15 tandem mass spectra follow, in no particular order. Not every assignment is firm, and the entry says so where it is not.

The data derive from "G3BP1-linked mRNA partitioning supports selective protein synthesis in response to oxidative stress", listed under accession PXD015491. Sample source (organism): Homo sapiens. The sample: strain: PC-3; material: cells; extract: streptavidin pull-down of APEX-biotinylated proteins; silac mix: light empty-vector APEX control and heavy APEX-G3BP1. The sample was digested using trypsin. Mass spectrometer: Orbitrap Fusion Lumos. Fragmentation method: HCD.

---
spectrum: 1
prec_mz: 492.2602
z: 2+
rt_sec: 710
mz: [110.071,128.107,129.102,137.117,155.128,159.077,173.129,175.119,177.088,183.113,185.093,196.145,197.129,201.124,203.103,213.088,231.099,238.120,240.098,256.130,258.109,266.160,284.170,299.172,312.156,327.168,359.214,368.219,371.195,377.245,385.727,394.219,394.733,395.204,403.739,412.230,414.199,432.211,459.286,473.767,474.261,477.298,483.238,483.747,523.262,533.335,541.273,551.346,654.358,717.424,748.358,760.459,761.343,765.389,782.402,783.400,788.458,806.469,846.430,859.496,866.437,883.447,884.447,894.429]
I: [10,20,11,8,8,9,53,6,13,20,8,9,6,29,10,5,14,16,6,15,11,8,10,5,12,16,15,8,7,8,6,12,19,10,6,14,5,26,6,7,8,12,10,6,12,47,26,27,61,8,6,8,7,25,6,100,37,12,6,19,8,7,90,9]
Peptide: VTELEQEK(+8)
Est. probability: 99%
Competing matches: none
Modifications: a heavy SILAC label on K8; Calculated monoisotopic mass: 982.5062 Da; Matched intensity: 54%; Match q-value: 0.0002; Species: Homo sapiens; Neutral mass: 982.506 Da
Fragment matches:
137.117  y1-H2O
155.128  y1
173.129  a2
183.113  b2-H2O
201.124  b2
203.103  int(TE-CO)
213.088  int(TE-H2O)
231.099  int(TE)
240.098  int(EQ-H2O)
258.109  int(EQ)
266.160  y2-H2O
284.170  y2
312.156  b3-H2O
371.195  int(LEQ)
394.219  y3-H2O
395.204  y3-NH3
412.230  y3
483.747  precursor-NH3++
523.262  y4-H2O
541.273  y4
654.358  y5
765.389  y6-H2O
783.400  y6
866.437  y7-H2O
884.447  y7

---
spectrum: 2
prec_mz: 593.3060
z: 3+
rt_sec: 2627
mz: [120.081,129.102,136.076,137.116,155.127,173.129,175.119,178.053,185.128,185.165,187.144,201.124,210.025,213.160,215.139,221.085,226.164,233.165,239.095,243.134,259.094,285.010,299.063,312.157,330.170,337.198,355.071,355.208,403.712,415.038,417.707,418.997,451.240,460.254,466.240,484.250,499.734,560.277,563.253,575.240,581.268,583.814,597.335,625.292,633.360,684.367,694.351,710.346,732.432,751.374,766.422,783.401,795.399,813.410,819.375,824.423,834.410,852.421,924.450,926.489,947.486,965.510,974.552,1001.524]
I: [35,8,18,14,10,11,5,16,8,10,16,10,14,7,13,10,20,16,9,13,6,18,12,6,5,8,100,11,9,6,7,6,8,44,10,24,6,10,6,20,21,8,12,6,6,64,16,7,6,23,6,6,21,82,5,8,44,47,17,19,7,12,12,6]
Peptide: K(+8)VDDDLGTIESLEEAK(+8)
Est. probability: 99%
Competing matches: none
Modifications: a heavy SILAC label on K1 and a heavy SILAC label on K16; Calculated monoisotopic mass: 1776.8964 Da; Matched intensity: 53%; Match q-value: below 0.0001; Species: Homo sapiens; Neutral mass: 1776.896 Da
Fragment matches:
137.116  y1-H2O
155.127  y1
173.129  int(SL-CO)
187.144  int(TI-CO)
201.124  int(SL)
215.139  int(TI)
226.164  y2
243.134  int(IE)
259.094  int(EE)
337.198  y3-H2O
355.208  y3
417.707  b8-H2O++
466.240  b4
484.250  y4
563.253  b5-H2O
581.268  b5
597.335  y5
684.367  y6
694.351  b6
751.374  b7
795.399  y7-H2O
813.410  y7
824.423  a8
834.410  b8-H2O
852.421  b8
926.489  y8
947.486  b9-H2O
965.510  b9

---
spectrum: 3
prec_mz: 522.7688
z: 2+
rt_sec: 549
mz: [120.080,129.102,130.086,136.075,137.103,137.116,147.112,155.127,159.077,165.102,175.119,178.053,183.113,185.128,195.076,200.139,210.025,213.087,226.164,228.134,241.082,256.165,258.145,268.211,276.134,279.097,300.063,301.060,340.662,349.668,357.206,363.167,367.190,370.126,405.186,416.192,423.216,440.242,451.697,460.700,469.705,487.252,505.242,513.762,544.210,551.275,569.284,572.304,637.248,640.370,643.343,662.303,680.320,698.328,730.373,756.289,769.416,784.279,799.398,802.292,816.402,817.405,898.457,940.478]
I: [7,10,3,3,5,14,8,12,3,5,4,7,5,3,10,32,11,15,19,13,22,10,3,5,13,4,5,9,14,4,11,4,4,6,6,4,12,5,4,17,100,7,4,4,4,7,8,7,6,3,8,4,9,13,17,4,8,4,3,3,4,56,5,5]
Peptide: NLSSASQATR(+10)
Est. probability: 99%
Competing matches: none
Modifications: a heavy SILAC label on R10; Calculated monoisotopic mass: 1043.5235 Da; Matched intensity: 22%; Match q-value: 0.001; Species: Homo sapiens; Neutral mass: 1043.523 Da
Fragment matches:
185.128  y1
200.139  a2
228.134  b2
513.762  precursor-H2O++
572.304  y5
643.343  y6
730.373  y7
799.398  y8-H2O
817.405  y8

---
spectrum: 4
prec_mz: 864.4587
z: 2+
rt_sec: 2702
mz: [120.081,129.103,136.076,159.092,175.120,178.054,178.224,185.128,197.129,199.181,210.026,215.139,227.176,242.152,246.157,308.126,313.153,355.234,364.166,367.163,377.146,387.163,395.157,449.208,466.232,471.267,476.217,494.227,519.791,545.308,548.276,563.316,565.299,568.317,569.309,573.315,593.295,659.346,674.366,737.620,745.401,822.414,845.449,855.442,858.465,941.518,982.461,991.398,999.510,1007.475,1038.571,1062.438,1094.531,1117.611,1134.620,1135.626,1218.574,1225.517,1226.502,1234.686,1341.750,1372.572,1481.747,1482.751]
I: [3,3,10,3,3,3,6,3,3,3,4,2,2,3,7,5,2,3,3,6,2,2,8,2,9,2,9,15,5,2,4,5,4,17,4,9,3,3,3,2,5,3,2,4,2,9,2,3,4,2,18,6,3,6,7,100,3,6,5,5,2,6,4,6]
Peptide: VSSGYVPPPVATPFSSK(+8)
Est. probability: 90%
Competing matches: none
Modifications: a heavy SILAC label on K17; Calculated monoisotopic mass: 1726.9021 Da; Matched intensity: 62%; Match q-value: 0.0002; Species: Homo sapiens; Neutral mass: 1726.903 Da
Fragment matches:
120.081  imm. F
136.076  imm. Y
197.129  int(VP)
308.126  int(SGY)
313.153  b4-H2O
395.157  int(SSGY)
466.232  a5
471.267  y9++
476.217  b5-H2O
494.227  b5
519.791  y10++
565.299  a6
568.317  y11++
573.315  y5
593.295  b6
674.366  y6
745.401  y7
941.518  y9
1038.571  y10
1117.611  y11-H2O
1135.626  y11
1234.686  y12

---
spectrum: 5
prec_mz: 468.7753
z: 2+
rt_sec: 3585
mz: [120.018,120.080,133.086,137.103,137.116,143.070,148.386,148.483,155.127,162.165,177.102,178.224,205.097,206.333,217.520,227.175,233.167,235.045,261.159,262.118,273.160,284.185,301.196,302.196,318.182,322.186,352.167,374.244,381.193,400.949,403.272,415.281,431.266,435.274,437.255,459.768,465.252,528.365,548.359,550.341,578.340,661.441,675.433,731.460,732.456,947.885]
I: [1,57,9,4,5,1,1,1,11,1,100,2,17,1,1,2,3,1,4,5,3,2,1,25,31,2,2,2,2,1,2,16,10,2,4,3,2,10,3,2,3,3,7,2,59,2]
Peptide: GFGFILFK(+8)
Est. probability: 99%
Competing matches: none
Modifications: a heavy SILAC label on K8; Calculated monoisotopic mass: 935.5360 Da; Matched intensity: 87%; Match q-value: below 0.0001; Species: Homo sapiens; Neutral mass: 935.536 Da
Fragment matches:
120.080  imm. F
137.116  y1-H2O
155.127  y1
177.102  a2
205.097  b2
227.175  int(IL)
233.167  int(FI-CO)
261.159  int(FI)
262.118  b3
284.185  y2-H2O
302.196  y2
318.182  int(GFI)
352.167  int(FGF)
374.244  int(FIL)
415.281  y3
431.266  int(GFIL)
459.768  precursor-H2O++
465.252  int(FGFI)
528.365  y4
675.433  y5
732.456  y6

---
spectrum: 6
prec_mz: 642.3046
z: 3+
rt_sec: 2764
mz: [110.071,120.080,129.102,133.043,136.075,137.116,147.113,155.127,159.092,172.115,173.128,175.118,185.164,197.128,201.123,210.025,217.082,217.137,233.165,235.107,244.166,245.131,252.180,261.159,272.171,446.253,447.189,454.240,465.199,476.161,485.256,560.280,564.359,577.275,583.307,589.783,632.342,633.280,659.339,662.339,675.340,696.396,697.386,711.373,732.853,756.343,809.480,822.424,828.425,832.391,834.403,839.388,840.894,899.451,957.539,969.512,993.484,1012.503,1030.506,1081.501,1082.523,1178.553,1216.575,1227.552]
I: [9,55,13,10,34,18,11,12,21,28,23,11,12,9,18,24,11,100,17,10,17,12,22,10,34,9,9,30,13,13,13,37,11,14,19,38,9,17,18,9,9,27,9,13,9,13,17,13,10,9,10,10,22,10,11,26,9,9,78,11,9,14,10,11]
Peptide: MISEFTWPNHDLPSDK(+8)
Est. probability: 85%
Competing matches: other (15%)
Modifications: a heavy SILAC label on K16; Calculated monoisotopic mass: 1923.8916 Da; Matched intensity: 35%; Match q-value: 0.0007; Species: Homo sapiens; Neutral mass: 1923.892 Da
Fragment matches:
110.071  imm. H
120.080  imm. F
137.116  y1-H2O
155.127  y1
159.092  imm. W
217.137  a2
245.131  b2
454.240  y4
465.199  int(SEFT)
577.275  int(PNHDL)
732.853  y12++
840.894  y14++
1012.503  y9-H2O
1030.506  y9
1216.575  y10

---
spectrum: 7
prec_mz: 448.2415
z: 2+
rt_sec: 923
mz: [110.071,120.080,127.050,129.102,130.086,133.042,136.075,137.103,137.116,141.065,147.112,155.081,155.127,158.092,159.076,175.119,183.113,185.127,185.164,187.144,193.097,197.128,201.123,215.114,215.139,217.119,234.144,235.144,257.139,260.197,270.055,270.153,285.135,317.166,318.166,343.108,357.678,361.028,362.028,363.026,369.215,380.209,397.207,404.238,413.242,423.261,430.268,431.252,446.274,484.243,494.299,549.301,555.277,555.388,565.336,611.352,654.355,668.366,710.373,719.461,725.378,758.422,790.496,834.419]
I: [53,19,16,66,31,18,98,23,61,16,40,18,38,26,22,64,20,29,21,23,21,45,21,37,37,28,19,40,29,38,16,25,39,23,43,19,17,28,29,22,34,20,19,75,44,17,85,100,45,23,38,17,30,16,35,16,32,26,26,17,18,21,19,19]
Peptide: HFLVEDK(+8)
Est. probability: 60%
Competing matches: other (40%)
Neutral mass: 894.468 Da
Fragment matches:
110.071  imm. H
120.080  imm. F
137.116  y1-H2O
155.127  y1
257.139  a2
270.153  y2
285.135  b2
380.209  b3-H2O
611.352  y5
758.422  y6

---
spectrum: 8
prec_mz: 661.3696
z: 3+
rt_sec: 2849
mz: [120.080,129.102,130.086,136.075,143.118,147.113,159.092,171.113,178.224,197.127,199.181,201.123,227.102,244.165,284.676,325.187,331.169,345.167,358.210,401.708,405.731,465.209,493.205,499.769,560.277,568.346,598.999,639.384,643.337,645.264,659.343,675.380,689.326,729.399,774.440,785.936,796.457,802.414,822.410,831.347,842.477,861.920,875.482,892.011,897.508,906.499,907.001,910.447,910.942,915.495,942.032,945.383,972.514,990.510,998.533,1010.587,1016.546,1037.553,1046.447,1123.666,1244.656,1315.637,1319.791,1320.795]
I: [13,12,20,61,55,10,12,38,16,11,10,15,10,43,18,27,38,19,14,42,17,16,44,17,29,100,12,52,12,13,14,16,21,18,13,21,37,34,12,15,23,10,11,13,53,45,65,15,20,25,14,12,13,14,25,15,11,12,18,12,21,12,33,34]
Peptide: VAPEEHPILLTE(me)APLNPK
Est. probability: 30%
Competing matches: other (70%)
Neutral mass: 1981.087 Da
Fragment matches:
129.102  y1-H2O
130.086  y1-NH3
143.118  a2
147.113  y1
171.113  b2
244.165  y2
284.676  y5++
325.187  int(PLN)
358.210  y3
493.205  int(PEEH)
568.346  y5
639.384  y6
906.499  y16++
907.001  y16++ isotope
1319.791  y12
1320.795  y12 isotope

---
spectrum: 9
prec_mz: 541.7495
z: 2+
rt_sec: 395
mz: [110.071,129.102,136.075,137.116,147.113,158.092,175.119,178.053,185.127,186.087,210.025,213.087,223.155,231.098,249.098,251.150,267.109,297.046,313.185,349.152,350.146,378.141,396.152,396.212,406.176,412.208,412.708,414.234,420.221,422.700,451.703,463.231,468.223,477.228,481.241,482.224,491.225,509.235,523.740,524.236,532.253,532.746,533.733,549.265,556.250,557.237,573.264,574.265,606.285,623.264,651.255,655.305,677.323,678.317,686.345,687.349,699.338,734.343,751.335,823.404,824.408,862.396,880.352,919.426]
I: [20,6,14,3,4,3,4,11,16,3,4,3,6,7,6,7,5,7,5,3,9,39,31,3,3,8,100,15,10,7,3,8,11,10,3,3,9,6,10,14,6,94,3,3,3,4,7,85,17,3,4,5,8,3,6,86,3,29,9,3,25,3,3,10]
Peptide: EEHLC(cam)TQR(+10)
Est. probability: 99%
Competing matches: none
Modifications: carbamidomethylation on C5 and a heavy SILAC label on R8; Calculated monoisotopic mass: 1081.4850 Da; Matched intensity: 69%; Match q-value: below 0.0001; Species: Homo sapiens; Neutral mass: 1081.484 Da
Fragment matches:
110.071  imm. H
185.127  y1
223.155  int(HL-CO)
231.098  a2
249.098  int(EH-H2O)
251.150  int(HL)
267.109  int(EH)
313.185  y2
378.141  b3-H2O
396.152  b3
412.708  y6++
414.234  y3
468.223  y7-H2O++
477.228  y7++
481.241  a4
491.225  b4-H2O
509.235  b4
532.746  precursor-H2O++
556.250  y4-H2O
557.237  y4-NH3
574.265  y4
651.255  b5-H2O
687.349  y5
824.408  y6

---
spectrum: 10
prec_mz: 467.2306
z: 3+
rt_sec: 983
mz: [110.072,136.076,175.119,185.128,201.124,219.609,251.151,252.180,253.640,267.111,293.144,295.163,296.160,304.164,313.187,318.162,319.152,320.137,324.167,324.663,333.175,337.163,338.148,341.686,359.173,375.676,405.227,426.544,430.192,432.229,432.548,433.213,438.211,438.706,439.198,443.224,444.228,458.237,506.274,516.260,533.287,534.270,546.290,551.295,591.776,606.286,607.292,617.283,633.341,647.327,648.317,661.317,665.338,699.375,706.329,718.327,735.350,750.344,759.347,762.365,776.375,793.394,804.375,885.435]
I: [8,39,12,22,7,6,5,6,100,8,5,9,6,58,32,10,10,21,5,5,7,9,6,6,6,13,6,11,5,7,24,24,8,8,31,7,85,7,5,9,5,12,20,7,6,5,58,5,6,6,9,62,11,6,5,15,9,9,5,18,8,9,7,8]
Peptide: QAHLTNQYMQR(+10)
Est. probability: 99%
Competing matches: none
Modifications: a heavy SILAC label on R11; Calculated monoisotopic mass: 1398.6702 Da; Matched intensity: 42%; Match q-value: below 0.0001; Species: Homo sapiens; Neutral mass: 1398.670 Da
Fragment matches:
110.072  imm. H
136.076  imm. Y
185.128  y1
251.151  int(HL)
296.160  y2-NH3
313.187  y2
319.152  b3-H2O
320.137  b3-NH3
324.167  b6-H2O++
324.663  b6-NH3++
333.175  b6++
337.163  b3
444.228  y3
533.287  b5-H2O
534.270  b5-NH3
551.295  b5
607.292  y4
647.327  b6-H2O
648.317  b6-NH3
665.338  b6
718.327  y5-NH3
735.350  y5
776.375  b7-NH3
793.394  b7

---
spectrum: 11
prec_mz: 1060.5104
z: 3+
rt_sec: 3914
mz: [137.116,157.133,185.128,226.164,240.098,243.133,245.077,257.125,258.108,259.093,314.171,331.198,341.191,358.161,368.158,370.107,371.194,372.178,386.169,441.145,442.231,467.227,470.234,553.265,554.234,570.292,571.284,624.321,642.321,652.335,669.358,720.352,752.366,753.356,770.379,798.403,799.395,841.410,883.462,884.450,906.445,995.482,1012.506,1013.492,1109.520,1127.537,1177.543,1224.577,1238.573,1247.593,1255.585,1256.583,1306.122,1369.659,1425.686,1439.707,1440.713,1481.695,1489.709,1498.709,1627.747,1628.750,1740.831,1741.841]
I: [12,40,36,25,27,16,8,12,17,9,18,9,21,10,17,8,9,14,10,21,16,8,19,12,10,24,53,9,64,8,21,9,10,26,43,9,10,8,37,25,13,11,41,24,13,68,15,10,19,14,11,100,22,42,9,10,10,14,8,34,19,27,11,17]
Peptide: ALEQQVEEM(ox)K(+8)TQLEELEDELQATEDAK(+8)
Est. probability: 99%
Competing matches: none
Modifications: oxidation on M9, a heavy SILAC label on K10 and a heavy SILAC label on K27; Calculated monoisotopic mass: 3178.5046 Da; Matched intensity: 85%; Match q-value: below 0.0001; Species: Homo sapiens; Neutral mass: 3178.509 Da
Fragment matches:
137.116  y1-H2O
157.133  a2
185.128  b2
226.164  y2
240.098  int(EQ-H2O)
243.133  int(LE)
245.077  int(ED)
257.125  int(QQ)
258.108  int(EQ)
259.093  int(EE)
314.171  b3
341.191  y3
358.161  int(VEE)
368.158  int(EQQ-H2O)
371.194  int(LEQ)
372.178  int(LEE)
386.169  int(EQQ)
442.231  b4
470.234  y4
553.265  b5-NH3
570.292  b5
571.284  y5
642.321  y6
652.335  b6-NH3
669.358  b6
720.352  b12++
752.366  y7-H2O
753.356  y7-NH3
770.379  y7
798.403  b7
841.410  b14++
883.462  y8
995.482  y9-NH3
1012.506  y9
1109.520  y10-H2O
1127.537  y10
1238.573  y11-H2O
1247.593  y21-NH3++
1256.583  y11
1369.659  y12
1439.707  b12
1440.713  b12 isotope
1481.695  y13-NH3
1489.709  y25-NH3++
1498.709  y13
1627.747  y14
1628.750  y14 isotope
1740.831  y15
1741.841  y15 isotope

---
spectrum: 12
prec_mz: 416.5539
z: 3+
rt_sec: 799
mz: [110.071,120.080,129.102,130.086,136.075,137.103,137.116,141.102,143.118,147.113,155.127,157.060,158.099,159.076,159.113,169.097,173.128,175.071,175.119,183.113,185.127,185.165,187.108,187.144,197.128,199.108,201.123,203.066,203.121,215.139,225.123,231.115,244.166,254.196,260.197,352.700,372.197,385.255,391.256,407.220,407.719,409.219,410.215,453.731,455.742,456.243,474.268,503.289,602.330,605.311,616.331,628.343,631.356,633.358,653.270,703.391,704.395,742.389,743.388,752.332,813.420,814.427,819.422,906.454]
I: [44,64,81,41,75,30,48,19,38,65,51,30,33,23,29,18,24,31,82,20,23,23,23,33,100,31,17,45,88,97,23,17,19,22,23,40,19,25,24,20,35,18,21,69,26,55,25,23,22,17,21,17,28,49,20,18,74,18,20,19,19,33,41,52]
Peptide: ELVSDANQHVK(+8)
Est. probability: 99%
Competing matches: none
Modifications: a heavy SILAC label on K11; Calculated monoisotopic mass: 1246.6397 Da; Matched intensity: 29%; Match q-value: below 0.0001; Species: Homo sapiens; Neutral mass: 1246.640 Da
Fragment matches:
110.071  imm. H
137.116  y1-H2O
155.127  y1
215.139  a2
225.123  b2-H2O
254.196  y2
352.700  y6++
391.256  y3
410.215  y7++
453.731  y8++
616.331  y5-NH3
633.358  y5
704.395  y6
819.422  y7
906.454  y8

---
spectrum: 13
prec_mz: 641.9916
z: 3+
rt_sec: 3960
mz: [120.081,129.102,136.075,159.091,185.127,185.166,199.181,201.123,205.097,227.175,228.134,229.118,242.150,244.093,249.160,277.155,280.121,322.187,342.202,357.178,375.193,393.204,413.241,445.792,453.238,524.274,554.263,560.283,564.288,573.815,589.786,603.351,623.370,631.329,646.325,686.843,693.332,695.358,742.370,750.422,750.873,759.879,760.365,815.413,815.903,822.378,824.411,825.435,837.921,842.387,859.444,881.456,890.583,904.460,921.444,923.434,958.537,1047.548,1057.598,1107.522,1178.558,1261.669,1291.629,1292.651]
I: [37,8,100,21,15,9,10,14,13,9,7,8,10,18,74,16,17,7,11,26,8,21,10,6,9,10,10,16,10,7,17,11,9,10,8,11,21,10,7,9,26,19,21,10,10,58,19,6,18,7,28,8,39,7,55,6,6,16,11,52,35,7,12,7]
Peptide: YLQDLLAWVEENQHR(+10)
Est. probability: 99%
Competing matches: none
Modifications: a heavy SILAC label on R15; Calculated monoisotopic mass: 1922.9514 Da; Matched intensity: 57%; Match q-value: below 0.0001; Species: Homo sapiens; Neutral mass: 1922.953 Da
Fragment matches:
136.075  imm. Y
159.091  imm. W
185.127  y1
199.181  int(LL-CO)
201.123  int(DL-CO)
227.175  int(LL)
229.118  int(DL)
242.150  int(LQ)
244.093  int(QD)
249.160  a2
277.155  b2
322.187  y2
342.202  int(DLL)
357.178  int(LQD)
413.241  int(DLLA)
554.263  y8++
564.288  y4
589.786  y9++
646.325  y10++
693.332  y5
815.903  y13-NH3++
822.378  y6
824.411  y13++
921.444  y7
1107.522  y8
1178.558  y9

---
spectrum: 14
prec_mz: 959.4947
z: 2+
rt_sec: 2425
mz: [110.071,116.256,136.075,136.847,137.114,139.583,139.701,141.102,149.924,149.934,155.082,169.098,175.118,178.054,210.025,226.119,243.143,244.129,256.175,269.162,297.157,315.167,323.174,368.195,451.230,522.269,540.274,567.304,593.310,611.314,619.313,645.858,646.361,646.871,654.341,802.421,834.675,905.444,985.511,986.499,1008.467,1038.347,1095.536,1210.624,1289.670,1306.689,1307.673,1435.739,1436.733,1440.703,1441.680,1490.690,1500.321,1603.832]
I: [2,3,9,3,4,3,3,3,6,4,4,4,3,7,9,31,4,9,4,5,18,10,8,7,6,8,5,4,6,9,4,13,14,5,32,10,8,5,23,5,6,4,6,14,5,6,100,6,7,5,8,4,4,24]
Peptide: ATAAPAGAPPQPQDLEFTK(+8)
Est. probability: 90%
Competing matches: none
Modifications: a heavy SILAC label on K19; Calculated monoisotopic mass: 1916.9723 Da; Matched intensity: 66%; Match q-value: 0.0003; Species: Homo sapiens; Neutral mass: 1916.975 Da
Fragment matches:
141.102  int(AP-CO)
155.082  b2-H2O
169.098  int(AP)
226.119  b3-H2O
244.129  b3
256.175  y2
297.157  b4-H2O
315.167  b4
323.174  int(PPQ)
451.230  int(PQPQ)
522.269  b7-H2O
540.274  b7
593.310  b8-H2O
611.314  b8
654.341  y11++
802.421  y15++
985.511  y8
1210.624  y10
1289.670  y11-H2O
1307.673  y11
1435.739  y13
1436.733  y13 isotope
1603.832  y15

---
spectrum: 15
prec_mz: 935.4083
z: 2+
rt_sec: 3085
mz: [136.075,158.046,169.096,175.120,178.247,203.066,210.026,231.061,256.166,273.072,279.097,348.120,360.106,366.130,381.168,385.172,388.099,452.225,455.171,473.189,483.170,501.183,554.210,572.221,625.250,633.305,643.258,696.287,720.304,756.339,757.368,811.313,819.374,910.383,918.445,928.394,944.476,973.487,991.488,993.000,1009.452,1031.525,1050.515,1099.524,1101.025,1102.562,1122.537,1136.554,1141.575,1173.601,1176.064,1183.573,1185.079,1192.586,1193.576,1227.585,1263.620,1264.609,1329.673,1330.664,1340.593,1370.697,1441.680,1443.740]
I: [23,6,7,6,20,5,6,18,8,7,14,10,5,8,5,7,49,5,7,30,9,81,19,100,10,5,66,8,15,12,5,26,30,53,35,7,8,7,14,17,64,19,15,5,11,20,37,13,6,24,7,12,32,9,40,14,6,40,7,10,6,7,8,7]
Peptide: M(ox)DDDIAALVVDNGSGMCK
Est. probability: 90%
Competing matches: none
Modifications: oxidation on M1; Calculated monoisotopic mass: 1868.7954 Da; Matched intensity: 24%; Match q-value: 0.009; Species: Homo sapiens; Neutral mass: 1868.802 Da
Fragment matches:
256.166  int(IAA)
381.168  y3
696.287  y7
811.313  y8
910.383  y9
1009.452  y10
1122.537  y11
1193.576  y12
1264.609  y13